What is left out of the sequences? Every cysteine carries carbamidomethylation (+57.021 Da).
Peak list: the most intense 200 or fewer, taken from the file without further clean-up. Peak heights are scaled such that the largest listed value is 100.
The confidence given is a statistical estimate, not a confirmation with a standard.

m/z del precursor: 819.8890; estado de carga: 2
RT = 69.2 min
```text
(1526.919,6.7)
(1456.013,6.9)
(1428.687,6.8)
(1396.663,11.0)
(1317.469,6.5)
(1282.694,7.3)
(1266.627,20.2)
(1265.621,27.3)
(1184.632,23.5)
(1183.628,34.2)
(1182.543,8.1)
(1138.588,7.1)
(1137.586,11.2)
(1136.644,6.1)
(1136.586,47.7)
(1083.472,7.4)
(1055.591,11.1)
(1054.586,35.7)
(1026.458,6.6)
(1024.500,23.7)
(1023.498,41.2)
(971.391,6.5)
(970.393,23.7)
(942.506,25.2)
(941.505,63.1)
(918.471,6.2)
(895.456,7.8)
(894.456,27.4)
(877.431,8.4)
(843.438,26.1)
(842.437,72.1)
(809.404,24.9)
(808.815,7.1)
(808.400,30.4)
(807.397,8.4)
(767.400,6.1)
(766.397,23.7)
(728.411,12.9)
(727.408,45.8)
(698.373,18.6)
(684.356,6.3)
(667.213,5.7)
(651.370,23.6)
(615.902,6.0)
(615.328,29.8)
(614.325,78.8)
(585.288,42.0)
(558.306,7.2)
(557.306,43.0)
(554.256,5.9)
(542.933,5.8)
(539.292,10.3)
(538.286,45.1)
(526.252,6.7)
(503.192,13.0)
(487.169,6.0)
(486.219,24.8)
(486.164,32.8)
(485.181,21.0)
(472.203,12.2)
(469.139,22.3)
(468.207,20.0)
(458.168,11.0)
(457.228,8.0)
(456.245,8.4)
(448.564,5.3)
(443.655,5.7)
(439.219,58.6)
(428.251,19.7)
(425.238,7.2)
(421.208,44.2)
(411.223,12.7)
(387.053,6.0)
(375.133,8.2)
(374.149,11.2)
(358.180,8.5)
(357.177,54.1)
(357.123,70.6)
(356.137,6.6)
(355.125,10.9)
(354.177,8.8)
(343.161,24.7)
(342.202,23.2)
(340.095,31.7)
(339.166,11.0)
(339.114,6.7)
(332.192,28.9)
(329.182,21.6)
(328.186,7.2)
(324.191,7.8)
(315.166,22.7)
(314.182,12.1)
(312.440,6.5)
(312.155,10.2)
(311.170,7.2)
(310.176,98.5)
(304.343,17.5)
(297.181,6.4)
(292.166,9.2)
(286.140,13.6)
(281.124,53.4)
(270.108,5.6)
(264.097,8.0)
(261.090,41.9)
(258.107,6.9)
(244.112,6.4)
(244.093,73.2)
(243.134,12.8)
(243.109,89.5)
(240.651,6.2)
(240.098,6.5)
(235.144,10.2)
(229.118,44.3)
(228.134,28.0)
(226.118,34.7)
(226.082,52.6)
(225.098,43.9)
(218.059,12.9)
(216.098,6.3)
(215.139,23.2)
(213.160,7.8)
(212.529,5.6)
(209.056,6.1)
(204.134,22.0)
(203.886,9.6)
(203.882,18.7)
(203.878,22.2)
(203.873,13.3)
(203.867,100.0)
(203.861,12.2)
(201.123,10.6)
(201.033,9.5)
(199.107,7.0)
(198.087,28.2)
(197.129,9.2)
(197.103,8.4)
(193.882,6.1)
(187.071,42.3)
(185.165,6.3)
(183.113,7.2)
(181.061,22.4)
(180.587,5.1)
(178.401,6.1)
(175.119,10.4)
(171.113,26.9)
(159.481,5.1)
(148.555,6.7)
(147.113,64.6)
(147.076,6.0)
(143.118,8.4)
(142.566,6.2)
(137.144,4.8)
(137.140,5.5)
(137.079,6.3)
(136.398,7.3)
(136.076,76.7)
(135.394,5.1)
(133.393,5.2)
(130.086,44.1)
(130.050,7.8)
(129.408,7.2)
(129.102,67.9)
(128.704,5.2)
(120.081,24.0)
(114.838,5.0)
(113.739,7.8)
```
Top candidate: QNMELEQDIVEYK
Est. probability: 99%
Elemental formula: C70H111N17O26S
Monoisotopic mass: 1637.7607 Da
Cleavages seen: 11 of 12
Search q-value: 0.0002
Observed mass: 1637.763 Da
Peak annotations:
129.102 → y(1)-H2O
130.086 → y(1)-NH3
136.076 → Y immonium
137.079 → Y immonium isotope
147.113 → y(1)
225.098 → b(2)-H2O
226.082 → b(2)-NH3
243.109 → b(2)
244.112 → b(2) isotope
292.166 → y(2)-H2O
310.176 → y(2)
324.191 → internal-IVE-H2O
328.186 → internal-DIV
342.202 → internal-IVE
356.137 → b(3)-H2O
357.123 → b(3)-NH3
374.149 → b(3)
375.133 → internal-NME
421.208 → y(3)-H2O
439.219 → y(3)
457.228 → internal-DIVE
485.181 → b(4)-H2O
486.164 → b(4)-NH3
486.219 → internal-LEQD
487.169 → b(4)-NH3 isotope
503.192 → b(4)
538.286 → y(4)
539.292 → y(4) isotope
651.370 → y(5)
766.397 → y(6)
767.400 → y(6) isotope
877.431 → y(7)-NH3
894.456 → y(7)
895.456 → y(7) isotope
970.393 → b(8)-H2O
971.391 → b(8)-H2O isotope
1023.498 → y(8)
1024.500 → y(8) isotope
1083.472 → b(9)-H2O
1136.586 → y(9)
1137.586 → y(9) isotope
1138.588 → y(9) 2nd isotope
1182.543 → b(10)-H2O
1265.621 → y(10)
1266.627 → y(10) isotope
1396.663 → y(11)
Probable second peptide in the scan: LGGEVELVDLGPQQGK, charge 2, m/z 819.94; its peaks: b(2) 171.113, y(2) 204.134, b(3) 228.134, y(3) 332.192, b(4) 357.177, b(5) 456.245, y(5) 557.306, b(6) 585.288, y(6) 614.325, b(7) 698.373, y(7) 727.408, y(8) 842.437, y(9) 941.505, y(10) 1054.586, y(11) 1183.628, y(12) 1282.694

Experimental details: Digestion of the proteins employed trypsin. MS/MS acquired on Q Exactive.